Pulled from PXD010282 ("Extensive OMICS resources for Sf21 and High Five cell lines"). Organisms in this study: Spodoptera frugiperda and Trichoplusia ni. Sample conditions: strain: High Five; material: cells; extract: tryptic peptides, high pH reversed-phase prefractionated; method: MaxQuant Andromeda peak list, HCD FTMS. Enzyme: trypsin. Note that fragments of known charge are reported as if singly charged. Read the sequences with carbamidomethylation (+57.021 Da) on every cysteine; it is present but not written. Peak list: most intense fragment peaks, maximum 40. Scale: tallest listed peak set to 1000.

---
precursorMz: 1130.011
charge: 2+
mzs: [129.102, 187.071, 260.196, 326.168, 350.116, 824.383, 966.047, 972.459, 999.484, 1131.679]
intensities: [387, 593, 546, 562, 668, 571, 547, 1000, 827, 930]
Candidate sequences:
1) [Acetyl]-SGEPEVTRTPEEEEEEEIK (low)
Peak annotations:
129.102 → y1-H2O+
187.071 → b2+
260.196 → y2+
972.459 → y16++
999.484 → b9+